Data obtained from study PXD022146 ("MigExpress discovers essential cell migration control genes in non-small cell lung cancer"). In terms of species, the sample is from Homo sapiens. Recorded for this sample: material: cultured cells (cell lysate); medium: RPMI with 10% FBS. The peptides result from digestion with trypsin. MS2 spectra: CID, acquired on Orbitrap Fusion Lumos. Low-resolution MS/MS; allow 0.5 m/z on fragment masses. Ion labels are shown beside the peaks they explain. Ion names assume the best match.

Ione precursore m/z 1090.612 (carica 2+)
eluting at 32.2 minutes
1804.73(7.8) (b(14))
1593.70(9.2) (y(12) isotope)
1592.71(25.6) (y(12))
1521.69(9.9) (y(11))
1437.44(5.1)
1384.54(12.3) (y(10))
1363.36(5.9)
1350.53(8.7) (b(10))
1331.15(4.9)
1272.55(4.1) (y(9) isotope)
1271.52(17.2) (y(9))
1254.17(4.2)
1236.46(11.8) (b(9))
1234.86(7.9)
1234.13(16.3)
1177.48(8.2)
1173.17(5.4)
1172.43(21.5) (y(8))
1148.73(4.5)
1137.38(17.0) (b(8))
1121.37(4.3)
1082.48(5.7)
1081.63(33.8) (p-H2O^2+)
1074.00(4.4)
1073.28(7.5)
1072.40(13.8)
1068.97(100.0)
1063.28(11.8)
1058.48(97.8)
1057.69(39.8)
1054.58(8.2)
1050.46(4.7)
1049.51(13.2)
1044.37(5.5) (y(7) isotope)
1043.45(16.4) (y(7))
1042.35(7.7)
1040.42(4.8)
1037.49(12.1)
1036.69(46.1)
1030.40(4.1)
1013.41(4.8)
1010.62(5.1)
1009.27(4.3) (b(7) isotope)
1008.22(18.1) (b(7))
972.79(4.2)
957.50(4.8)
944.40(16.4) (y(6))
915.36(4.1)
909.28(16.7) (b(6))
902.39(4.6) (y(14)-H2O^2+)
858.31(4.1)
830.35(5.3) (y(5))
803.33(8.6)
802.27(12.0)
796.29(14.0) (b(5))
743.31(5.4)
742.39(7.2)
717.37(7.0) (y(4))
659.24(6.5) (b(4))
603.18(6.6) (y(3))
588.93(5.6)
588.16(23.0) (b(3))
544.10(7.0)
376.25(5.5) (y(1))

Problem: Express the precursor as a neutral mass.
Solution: The neutral mass is 2179.209 Da, from (m/z − 1.00728) × 2.

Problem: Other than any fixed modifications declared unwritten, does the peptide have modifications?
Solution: Yes. The peptide carries the following: a TMT 6/10/11-plex tag on the N-terminus and a TMT 6/10/11-plex tag on K15.

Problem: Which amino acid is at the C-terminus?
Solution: It is lysine (K).

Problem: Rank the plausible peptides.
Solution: (+229.16)-ENDAHLVEVNLNNIK(+229.16)
Conf.: 99%